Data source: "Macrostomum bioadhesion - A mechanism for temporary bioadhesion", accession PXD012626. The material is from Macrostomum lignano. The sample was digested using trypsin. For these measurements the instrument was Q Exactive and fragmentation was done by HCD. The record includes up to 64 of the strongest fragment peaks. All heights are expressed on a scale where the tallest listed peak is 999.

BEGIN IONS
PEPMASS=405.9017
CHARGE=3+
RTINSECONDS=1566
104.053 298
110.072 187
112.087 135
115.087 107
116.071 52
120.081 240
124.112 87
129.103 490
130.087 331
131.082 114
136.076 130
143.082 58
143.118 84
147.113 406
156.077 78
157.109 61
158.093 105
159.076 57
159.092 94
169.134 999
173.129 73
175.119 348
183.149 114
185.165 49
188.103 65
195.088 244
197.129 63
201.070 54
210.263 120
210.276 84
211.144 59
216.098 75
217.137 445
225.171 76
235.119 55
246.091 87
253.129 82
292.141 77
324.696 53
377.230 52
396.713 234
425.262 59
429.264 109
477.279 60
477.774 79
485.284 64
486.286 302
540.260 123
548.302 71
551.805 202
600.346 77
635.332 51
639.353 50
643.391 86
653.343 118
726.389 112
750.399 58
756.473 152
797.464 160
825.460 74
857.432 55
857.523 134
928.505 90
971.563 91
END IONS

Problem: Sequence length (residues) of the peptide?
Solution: 11 residues in total.

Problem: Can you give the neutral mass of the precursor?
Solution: 1214.683 Da [(m/z − 1.00728) × 3].

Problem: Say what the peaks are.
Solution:
- 147.113: y_1
- 643.391: y_6
- 756.473: y_7
- 857.523: y_8
- 429.264: y_8^2+
- 971.563: y_9
- 486.286: y_9^2+
- 551.805: y_10^2+
- 129.103: y_1-H2O
- 130.087: y_1-NH3
- 477.279: y_9-H2O^2+
- 477.774: y_9-NH3^2+
- 217.137: a_2
- 485.284: int NTIR
- 104.053: imm M
- 112.087: imm R-NH3

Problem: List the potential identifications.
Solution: LMNTIRPGSVK
Certainty: 0.99